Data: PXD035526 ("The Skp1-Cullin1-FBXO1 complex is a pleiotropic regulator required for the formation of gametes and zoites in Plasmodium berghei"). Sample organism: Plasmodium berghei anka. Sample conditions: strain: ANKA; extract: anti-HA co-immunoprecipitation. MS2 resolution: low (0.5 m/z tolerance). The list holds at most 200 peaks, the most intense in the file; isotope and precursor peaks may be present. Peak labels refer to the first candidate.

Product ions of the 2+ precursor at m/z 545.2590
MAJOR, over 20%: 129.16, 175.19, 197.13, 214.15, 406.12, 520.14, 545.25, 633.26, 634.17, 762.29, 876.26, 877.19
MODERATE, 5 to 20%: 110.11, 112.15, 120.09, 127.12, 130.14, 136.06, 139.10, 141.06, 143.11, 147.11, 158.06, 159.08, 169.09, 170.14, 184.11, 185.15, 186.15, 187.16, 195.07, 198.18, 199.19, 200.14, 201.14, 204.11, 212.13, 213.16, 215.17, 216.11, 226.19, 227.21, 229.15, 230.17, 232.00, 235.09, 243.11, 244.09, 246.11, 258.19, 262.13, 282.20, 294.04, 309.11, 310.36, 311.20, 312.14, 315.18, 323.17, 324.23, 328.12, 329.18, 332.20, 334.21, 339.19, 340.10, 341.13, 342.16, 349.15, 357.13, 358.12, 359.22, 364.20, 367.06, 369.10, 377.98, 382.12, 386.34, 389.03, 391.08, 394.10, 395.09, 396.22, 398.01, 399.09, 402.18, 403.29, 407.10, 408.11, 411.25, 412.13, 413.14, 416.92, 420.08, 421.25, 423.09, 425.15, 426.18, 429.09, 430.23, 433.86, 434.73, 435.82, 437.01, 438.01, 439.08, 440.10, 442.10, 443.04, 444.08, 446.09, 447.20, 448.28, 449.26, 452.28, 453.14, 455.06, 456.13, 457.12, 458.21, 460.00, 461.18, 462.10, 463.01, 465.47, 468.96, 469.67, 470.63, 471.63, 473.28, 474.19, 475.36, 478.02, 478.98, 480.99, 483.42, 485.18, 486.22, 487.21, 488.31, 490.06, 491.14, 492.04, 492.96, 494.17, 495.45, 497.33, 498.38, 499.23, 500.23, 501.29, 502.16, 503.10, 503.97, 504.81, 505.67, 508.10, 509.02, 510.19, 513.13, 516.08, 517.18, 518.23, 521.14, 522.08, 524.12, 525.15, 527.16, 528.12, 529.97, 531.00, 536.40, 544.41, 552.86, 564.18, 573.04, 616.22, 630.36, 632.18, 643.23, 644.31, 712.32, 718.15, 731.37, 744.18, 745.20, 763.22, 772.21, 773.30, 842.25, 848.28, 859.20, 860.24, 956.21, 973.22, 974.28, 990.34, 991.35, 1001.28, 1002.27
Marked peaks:
246.11  y2
406.12  y3
520.14  y4
633.26  y5
762.29  y6
876.26  y7
990.34  y8
214.15  b2
328.12  b3
457.12  b4
158.06  y1-NH3
440.10  b4-NH3
186.15  a2
536.40  p-H2O++
407.10  y3 isotope
521.14  y4 isotope
634.17  y5 isotope
763.22  y6 isotope
877.19  y7 isotope
991.35  y8 isotope
Interpretation: VNNELNC(+57.02)AR (secure)
PTMs: carbamidomethylation on C7
Chemical formula: C42H72N16O16S
Calculated monoisotopic mass: 1088.5033 Da
Precursor error: +0.1 ppm
Matched intensity: 25%
Backbone bonds with an ion: 7 of 8